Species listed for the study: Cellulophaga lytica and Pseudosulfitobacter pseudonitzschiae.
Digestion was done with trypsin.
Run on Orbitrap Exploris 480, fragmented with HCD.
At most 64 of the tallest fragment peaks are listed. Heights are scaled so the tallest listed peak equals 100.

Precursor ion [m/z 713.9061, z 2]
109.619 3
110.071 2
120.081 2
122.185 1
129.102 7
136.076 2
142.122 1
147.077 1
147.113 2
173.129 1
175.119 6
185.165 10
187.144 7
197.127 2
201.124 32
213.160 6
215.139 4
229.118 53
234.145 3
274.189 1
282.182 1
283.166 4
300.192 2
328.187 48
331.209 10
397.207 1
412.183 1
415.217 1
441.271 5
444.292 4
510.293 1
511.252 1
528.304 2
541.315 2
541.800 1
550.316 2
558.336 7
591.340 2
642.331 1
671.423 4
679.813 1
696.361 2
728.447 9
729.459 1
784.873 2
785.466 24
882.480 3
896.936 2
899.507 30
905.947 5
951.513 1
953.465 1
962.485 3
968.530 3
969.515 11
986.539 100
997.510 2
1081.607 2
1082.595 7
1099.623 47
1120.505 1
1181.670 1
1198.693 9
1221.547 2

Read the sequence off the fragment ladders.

With m/z 713.9061 and charge 2+, the precursor has a neutral mass of 1425.798 Da.

Series: y; read from: C-terminus; start: water plus a proton (19.018):
y1 175.119: +156.101 = R
y2 274.189: +99.070 = V
y3 331.209: +57.020 = G
y4 444.292: +113.083 = L/I
y5 558.336: +114.044 = N
y6 671.423: +113.087 = L/I
y7 728.447: +57.024 = G
y8 785.466: +57.019 = G
y9 899.507: +114.041 = N
y10 986.539: +87.032 = S
y11 1099.623: +113.084 = L/I
y12 1198.693: +99.070 = V
From the end of the y ladder to the whole peptide (MH+): 228.11 = a gap that could be D + L/I, or E + V, or M + P

The b series is read from the N-terminus and starts from a proton (1.007):
b2 229.118: +228.111 = a gap that could be D + L/I, or E + V, or M + P
b3 328.187: +99.069 = V
b4 441.271: +113.084 = L/I
b5 528.304: +87.033 = S

From these steps alone: {228.111}VLSNGGLNLGVR. Mass does not tell L from I, so L stands for either.

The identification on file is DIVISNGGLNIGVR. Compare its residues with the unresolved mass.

Gap 228.111 -> DI (228.111)
Calculated mass 1425.794 Da; observed 1425.798 Da.

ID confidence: 99%
Annotated peaks:
175.119: y_1
185.165: int IV-CO
201.124: a_2
213.160: int IV
229.118: b_2
274.189: y_2
300.192: a_3
328.187: b_3
331.209: y_3
441.271: b_4
444.292: y_4
510.293: b_5-H2O
528.304: b_5
541.315: y_5-NH3
541.800: y_11-NH3++
550.316: y_11++
558.336: y_5
591.340: y_12-NH3++
671.423: y_6
728.447: y_7
785.466: y_8
882.480: y_9-NH3
899.507: y_9
968.530: y_10-H2O
969.515: y_10-NH3
986.539: y_10
1081.607: y_11-H2O
1082.595: y_11-NH3
1099.623: y_11
1181.670: y_12-NH3
1198.693: y_12